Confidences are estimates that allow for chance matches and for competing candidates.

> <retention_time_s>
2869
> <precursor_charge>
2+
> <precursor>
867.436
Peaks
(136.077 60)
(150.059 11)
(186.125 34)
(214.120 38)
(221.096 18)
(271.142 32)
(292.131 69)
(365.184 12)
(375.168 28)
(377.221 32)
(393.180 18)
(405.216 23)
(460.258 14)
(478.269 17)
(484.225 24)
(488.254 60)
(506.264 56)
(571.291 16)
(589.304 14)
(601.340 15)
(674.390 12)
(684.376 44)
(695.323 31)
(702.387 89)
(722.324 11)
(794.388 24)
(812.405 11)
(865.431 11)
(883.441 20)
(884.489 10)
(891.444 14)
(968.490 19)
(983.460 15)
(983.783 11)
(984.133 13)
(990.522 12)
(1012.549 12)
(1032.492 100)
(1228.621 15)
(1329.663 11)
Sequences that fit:
1) AGYITPVPGGVGPM[+15.9949]TVAM (90%)
Modified residues: oxidation on M14
Elemental formula: C77H124N18O23S2
Calculated monoisotopic mass: 1732.8528 Da
Explained intensity: 68%
Cleavages seen: 7 of 17
Organism: Homo sapiens
Precursor neutral mass: 1732.857 Da
Residues whose order the peaks leave open: A1-Y3, P6-V7, P8-V11, G12-V16
Marked peaks: 1032.492 = y11, 702.387 = b7, 292.131 = b3, 488.254 = b5-H2O, 136.077 = immonium Y, 506.264 = b5, 684.376 = b7-H2O, 214.120 = int GGV, 271.142 = int GGVG, 377.221 = a4, 405.216 = b4, 968.490 = y11-CH4SO, 221.096 = y2, 478.269 = a5, 1228.621 = y13, 1012.549 = b11, 674.390 = a7, 150.059 = y1, 1329.663 = y14, 722.324 = y7

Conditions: Sample from Homo sapiens. Fragment ions were generated by HCD.